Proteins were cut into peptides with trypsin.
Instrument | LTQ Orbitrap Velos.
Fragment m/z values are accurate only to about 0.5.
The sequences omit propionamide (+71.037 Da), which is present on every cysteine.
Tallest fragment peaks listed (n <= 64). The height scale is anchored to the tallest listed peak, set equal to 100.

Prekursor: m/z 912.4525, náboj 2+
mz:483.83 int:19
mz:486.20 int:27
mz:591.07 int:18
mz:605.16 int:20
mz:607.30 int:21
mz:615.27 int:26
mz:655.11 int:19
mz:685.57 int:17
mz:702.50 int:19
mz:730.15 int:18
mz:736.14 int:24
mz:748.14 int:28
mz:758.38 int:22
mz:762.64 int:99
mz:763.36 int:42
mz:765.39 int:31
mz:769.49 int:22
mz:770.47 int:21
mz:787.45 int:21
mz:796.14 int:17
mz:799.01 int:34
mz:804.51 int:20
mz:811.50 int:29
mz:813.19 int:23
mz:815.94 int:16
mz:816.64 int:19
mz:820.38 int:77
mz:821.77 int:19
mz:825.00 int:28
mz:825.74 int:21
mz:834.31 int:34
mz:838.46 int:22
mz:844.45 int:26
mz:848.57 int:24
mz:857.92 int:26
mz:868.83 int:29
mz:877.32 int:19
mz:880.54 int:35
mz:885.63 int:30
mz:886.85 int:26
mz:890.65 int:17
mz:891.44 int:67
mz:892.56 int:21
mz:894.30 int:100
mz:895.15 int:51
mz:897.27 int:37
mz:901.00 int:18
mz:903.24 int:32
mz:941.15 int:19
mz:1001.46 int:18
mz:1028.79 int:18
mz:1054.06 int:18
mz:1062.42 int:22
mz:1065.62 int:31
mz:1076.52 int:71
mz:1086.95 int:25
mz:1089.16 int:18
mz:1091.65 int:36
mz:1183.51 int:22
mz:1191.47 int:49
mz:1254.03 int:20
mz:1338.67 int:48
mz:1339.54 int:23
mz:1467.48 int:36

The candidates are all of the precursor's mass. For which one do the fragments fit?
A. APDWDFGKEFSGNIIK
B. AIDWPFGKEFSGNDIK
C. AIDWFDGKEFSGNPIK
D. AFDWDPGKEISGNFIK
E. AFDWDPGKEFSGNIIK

Choose C, AIDWFDGKEFSGNPIK. Matched b and y fragment ions: 2 for A, 8 for B, 13 for C, 1 for D and 1 for E.

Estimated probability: 0.99
What each peak is: b4 (486.20) | a5 or b10++ (605.16) | y6 or b5-H2O (615.27) | b6-H2O (730.15) | b6 (748.14) | y13++ (763.36) | y14++ (820.38) | y8 (891.44) | y8 M+1 (892.56) | precursor-H2O++ (903.24) | y9-H2O (1001.46) | b9 (1062.42) | y10 (1076.52) | y11 (1191.47) | y12 (1338.67) | y12 M+1 (1339.54) | b13 (1467.48)